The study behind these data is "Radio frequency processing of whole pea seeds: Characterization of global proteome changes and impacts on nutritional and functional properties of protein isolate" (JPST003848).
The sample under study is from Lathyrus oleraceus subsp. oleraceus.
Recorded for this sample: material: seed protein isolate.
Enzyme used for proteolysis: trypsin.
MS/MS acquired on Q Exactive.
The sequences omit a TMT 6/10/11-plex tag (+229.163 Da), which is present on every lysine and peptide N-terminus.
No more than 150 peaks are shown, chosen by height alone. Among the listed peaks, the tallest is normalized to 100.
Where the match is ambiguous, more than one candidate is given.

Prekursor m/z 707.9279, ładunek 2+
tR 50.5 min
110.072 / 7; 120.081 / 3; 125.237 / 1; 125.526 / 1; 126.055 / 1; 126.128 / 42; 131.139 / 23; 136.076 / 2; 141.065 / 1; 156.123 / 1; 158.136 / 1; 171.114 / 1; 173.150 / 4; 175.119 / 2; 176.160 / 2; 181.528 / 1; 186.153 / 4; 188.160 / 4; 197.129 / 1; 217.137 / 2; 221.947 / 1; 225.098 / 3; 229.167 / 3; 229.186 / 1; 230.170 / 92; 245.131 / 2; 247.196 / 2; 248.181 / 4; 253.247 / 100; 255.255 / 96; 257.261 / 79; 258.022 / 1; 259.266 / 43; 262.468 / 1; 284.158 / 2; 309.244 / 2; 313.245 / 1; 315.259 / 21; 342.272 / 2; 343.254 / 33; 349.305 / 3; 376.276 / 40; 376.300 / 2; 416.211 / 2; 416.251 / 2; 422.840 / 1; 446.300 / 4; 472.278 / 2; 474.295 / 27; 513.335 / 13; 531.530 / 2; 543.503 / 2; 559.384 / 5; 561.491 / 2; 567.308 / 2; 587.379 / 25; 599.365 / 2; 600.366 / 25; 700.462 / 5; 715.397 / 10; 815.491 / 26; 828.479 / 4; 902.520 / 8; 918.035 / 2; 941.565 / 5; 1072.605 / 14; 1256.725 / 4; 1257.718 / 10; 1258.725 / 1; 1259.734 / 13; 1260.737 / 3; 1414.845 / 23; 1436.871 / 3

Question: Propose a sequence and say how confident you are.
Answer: IMLLDSHK 0.99

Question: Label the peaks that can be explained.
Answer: imm H = 110.072, tag reporter = 126.128, tag reporter = 131.139, whole tag = 230.170, a1 = 315.259, b1 = 343.254, y1 = 376.276, a2 = 446.300, b2 = 474.295, y2 = 513.335, a3 = 559.384, b3 = 587.379, y3 = 600.366, b4 = 700.462, y4 = 715.397, b5 = 815.491, y5 = 828.479, b6 = 902.520, y6 = 941.565, y7 = 1072.605, precursor = 1414.845

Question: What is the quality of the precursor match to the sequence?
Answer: That is an error of -0.5 ppm, since the calculated m/z is 707.9283.

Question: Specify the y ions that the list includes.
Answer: y1, y2, y3, y4, y5, y6 and y7.